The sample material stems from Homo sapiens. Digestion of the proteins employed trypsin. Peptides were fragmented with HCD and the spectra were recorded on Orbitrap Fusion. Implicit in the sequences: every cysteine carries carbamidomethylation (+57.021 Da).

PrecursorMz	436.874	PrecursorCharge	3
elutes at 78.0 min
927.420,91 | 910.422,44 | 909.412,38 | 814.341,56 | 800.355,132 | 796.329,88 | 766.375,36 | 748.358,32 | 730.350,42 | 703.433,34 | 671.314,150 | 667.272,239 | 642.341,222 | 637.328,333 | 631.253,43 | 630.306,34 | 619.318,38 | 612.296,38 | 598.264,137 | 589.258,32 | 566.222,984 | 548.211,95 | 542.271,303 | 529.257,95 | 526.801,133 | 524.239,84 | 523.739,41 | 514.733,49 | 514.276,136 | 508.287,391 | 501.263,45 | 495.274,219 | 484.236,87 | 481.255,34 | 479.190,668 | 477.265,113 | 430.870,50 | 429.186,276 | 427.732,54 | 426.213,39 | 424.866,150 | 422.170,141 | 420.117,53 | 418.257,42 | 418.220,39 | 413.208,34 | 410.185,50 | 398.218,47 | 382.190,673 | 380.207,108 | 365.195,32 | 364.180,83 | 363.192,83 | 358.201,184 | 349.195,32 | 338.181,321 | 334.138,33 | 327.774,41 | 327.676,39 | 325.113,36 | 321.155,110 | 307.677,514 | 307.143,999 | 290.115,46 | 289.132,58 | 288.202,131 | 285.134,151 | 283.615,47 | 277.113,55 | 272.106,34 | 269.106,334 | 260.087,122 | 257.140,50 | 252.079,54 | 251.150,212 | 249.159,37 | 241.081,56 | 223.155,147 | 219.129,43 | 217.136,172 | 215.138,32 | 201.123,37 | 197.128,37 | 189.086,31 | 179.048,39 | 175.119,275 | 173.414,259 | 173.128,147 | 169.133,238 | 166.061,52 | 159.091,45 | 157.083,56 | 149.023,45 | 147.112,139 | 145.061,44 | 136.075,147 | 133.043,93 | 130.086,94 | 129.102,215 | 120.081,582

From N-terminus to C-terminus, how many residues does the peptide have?
The peptide has 11 residues.

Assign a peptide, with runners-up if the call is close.
* LMHLFTSGDCK [99%]

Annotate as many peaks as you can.
120.081,imm. F
129.102,y1-18
130.086,y1-17
133.043,imm. C(cam)
145.061,internal-SG
147.112,y1
189.086,internal-TS
217.136,a2
223.155,internal-HL-28
251.150,internal-HL
260.087,internal-SGD
269.106,internal-MH
283.615,y5^2
289.132,y2-18
290.115,y2-17
307.143,y2
334.138,y6^2
363.192,b6-18^2
364.180,b3-18
382.190,b3
398.218,internal-HLF
420.117,internal-SGDC
422.170,y3
430.870,prec-18^3
477.265,b4-18
479.190,y4
495.274,b4
523.739,y9-18^2
529.257,internal-MHLF
548.211,y5-18
566.222,y5
589.258,y10-18^2
598.264,y10^2
642.341,b5
667.272,y6
796.329,y7-18
814.341,y7
909.412,y8-18
927.420,y8

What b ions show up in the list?
b3, b4 and b5.

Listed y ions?
y1, y2, y3, y4, y5, y6, y7, y8 and y10.

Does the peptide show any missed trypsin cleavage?
The peptide contains none.